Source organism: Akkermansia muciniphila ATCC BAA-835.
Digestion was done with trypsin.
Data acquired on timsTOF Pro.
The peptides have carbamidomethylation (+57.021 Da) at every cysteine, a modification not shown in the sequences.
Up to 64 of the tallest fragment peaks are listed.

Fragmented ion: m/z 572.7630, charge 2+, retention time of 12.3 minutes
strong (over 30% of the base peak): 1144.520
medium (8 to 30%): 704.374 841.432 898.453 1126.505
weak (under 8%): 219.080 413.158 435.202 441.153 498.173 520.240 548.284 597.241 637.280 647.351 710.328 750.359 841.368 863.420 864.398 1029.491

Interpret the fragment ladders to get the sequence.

With m/z 572.7630 and charge 2+, the precursor has a neutral mass of 1143.511 Da.

With water plus a proton (19.018) as the starting point, the y ladder from the C-terminus reads:
y 435.202: +416.184 = a gap of unknown composition
y 548.284: +113.082 = L/I
y 647.351: +99.067 = V
y 704.374: +57.023 = G
y 841.432: +137.058 = H
y 898.453: +57.021 = G
y 1029.491: +131.038 = M
MH+ - last y ion: 115.03 = D

b series, read from the N-terminus, starting from a proton (1.007):
b 441.153: +440.146 = a gap of unknown composition
b 498.173: +57.020 = G
b 597.241: +99.068 = V
b 710.328: +113.087 = L/I
b 841.368: +131.040 = M
Last b ion to MH+ minus water: 285.14 = possibly E + R, or V + W (order not shown)

Result: DMGHGVLM[285.14 Da], incomplete where a mass is shown. I and L are not distinguished.

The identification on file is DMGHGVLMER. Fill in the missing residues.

- ER: calculated 285.144, observed 285.14
Calculated mass 1143.516 Da; observed 1143.511 Da.

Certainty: very high, 99%
Peak identities: 1144.520 = precursor, 704.374 = y6, 898.453 = y8, 841.432 = y7, 1029.491 = y9, 548.284 = y4, 413.158 = a4, 441.153 = b4, 647.351 = y5, 498.173 = b5, 710.328 = b7, 597.241 = b6, 435.202 = y3, 219.080 = a2, 841.368 = b8